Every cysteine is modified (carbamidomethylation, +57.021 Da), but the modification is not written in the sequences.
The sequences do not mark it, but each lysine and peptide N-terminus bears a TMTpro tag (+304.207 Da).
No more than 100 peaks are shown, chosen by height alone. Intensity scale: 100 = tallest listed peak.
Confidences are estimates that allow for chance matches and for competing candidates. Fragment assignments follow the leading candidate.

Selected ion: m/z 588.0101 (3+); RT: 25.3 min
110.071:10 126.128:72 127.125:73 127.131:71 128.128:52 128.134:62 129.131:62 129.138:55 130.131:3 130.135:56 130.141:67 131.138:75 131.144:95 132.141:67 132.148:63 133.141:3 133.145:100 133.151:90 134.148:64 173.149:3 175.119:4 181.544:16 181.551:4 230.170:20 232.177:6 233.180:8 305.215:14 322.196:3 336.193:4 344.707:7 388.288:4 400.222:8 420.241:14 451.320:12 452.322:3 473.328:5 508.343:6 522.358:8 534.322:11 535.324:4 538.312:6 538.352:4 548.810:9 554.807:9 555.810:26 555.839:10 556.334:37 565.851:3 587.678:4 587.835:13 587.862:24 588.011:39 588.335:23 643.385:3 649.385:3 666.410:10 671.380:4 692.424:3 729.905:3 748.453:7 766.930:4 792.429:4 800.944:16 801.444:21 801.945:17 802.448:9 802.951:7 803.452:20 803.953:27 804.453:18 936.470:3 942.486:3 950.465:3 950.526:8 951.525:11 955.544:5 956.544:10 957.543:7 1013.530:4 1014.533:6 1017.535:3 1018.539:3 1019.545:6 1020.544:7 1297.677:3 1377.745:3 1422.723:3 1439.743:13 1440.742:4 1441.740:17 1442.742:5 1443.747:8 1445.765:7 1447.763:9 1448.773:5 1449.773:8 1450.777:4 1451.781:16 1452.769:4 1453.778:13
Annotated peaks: 451.320 y1 +K; 538.352 y2 +S; 666.410 y3 +Q; 420.241 b1 +D; 548.810 b4^2+ +EKD; 649.385 y3-17; 588.011 precursor^3+; 305.215 tag ion; 126.128 tag reporter; 127.125 tag reporter; 127.131 tag reporter; 128.128 tag reporter; 128.134 tag reporter; 129.131 tag reporter; 129.138 tag reporter; 130.131 tag reporter; 130.135 tag reporter; 130.141 tag reporter; 131.138 tag reporter; 131.144 tag reporter; 132.141 tag reporter; 132.148 tag reporter; 133.141 tag reporter; 133.145 tag reporter; 133.151 tag reporter; 134.148 tag reporter; 452.322 y1 isotope
Possible sequences: {"DEKDQSK": "90%"}
Modifications: only the fixed ones; Formula: C57[13C]21H131N13[15N]6O25; Error: -0.3 ppm; Bond coverage: 4 of 6; Taxon: Mus musculus; Precursor neutral mass: 1761.008 Da; Residues the ladder does not order: E2-D4

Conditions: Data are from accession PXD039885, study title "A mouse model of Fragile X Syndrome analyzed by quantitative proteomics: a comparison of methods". The sample comes from Mus musculus. enzyme=trypsin. MS/MS on Orbitrap Eclipse, fragmentation by HCD.